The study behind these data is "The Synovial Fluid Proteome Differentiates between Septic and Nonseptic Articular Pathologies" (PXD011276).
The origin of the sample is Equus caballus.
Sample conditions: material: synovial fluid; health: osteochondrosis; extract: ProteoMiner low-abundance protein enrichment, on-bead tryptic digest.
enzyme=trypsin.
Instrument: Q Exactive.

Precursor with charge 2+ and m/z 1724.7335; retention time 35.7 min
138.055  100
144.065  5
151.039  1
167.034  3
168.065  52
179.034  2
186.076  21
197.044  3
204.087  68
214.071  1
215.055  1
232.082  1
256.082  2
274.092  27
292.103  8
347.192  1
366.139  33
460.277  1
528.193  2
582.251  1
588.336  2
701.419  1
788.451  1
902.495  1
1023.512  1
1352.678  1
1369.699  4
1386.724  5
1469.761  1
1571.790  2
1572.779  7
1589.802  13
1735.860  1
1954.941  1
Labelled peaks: 347.192 [y3 +AEK] | 460.277 [y4 +L] | 588.336 [y5 +Q] | 701.419 [y6 +L] | 788.451 [y7 +S] | 902.495 [y8 +N] | 582.251 [b5-NH3] | 1023.512 [b9-NH3] | 138.055 [ox HexNAc fragment] | 144.065 [ox HexNAc fragment] | 168.065 [ox HexNAc-2H2O] | 186.076 [ox HexNAc-H2O] | 204.087 [ox HexNAc] | 274.092 [ox NeuAc-H2O] | 292.103 [ox NeuAc] | 366.139 [ox HexHexNAc] | 528.193 [ox Hex2HexNAc] | 1386.724 [Y0] | 1589.802 [Y1] | 1735.860 [Y1+Fuc] | 1954.941 [Y3]
Hits: {"QELN[Glycan:HexNAc4Hex5Fuc1NeuAc1]NSLQLAEK with an M+2 precursor": "strong, 90%"}
Mods: an N-glycan of composition HexNAc4Hex5Fuc1NeuAc1 on N4
Matched intensity: 92%
Bonds covered: 6 of 11
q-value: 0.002
Protein: Clusterin (CLU, Q29482)
Location: 325-336
Taxon: Equus caballus
Neutral mass: 3447.452 Da (M+2 peak)
Residues the ladder does not order: Q1-N4, A10-K12